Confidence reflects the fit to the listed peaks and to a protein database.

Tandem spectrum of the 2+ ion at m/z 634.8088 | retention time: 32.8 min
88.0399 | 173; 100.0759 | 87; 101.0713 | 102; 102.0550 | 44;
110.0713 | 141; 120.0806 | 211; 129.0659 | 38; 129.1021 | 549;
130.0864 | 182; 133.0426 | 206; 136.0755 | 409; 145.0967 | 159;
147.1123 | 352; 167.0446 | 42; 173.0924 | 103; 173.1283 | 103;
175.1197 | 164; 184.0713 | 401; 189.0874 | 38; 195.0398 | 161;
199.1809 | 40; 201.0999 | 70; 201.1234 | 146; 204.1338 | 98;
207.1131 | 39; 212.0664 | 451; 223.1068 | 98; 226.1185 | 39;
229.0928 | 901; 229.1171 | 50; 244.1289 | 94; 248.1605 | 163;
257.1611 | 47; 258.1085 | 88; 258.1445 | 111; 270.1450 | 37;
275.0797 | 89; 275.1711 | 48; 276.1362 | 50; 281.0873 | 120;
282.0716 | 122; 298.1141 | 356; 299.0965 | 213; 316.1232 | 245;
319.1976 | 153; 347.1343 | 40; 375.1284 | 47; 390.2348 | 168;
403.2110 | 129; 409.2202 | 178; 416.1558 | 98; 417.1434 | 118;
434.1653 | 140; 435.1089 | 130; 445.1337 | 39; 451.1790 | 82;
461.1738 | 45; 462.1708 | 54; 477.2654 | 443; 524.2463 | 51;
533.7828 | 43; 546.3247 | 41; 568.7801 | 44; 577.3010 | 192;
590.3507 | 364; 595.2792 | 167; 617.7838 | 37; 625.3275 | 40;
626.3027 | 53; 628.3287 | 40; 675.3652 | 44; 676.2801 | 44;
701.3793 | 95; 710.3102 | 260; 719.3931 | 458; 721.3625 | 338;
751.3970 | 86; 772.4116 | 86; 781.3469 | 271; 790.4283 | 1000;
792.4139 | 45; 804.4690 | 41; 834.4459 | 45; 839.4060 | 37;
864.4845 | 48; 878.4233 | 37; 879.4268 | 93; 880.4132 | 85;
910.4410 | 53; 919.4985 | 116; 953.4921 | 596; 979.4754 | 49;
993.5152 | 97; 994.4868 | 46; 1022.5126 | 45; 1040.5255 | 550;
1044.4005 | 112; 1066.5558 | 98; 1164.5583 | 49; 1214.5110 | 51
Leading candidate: NNSYAEISAATK (prob. 99%)
Formula: C53H85N15O21
Calculated mass: 1267.6044 Da
Bonds covered: 10 of 11
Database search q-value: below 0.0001
Protein's organism: Nasonia vitripennis
Neutral mass: 1267.603 Da
Stretches of unproven order: none
Fragment ions:
102.0550: immonium E
129.1021: y1-H2O
130.0864: y1-NH3
136.0755: immonium Y
147.1123: y1
173.1283: int. IS-CO
201.0999: a2
201.1234: int. IS
212.0664: b2-NH3
226.1185: int. AAT-H2O
229.0928: b2
244.1289: int. AAT
248.1605: y2
298.1141: b3-H2O
299.0965: b3-NH3
316.1232: b3
319.1976: y3
390.2348: y4
451.1790: int. SYAE
461.1738: b4-H2O
477.2654: y5
568.7801: y11-H2O²⁺
590.3507: y6
701.3793: y7-H2O
719.3931: y7
772.4116: y8-H2O
790.4283: y8
953.4921: y9
1022.5126: y10-H2O
1040.5255: y10
Another precursor seems to contribute: ATC(cam)GYHSSC(cam)VADADSFR, 3+, precursor 635.26. Ions: b2 173.0924, y1 175.1197, y3 409.2202, y4 524.2463, y5 595.2792, y6 710.3102, y7 781.3469, y8 880.4132, y11 1214.5110

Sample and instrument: The sample was sourced from Nasonia vitripennis. Digestion of the proteins employed trypsin. Instrument used: Q Exactive HF.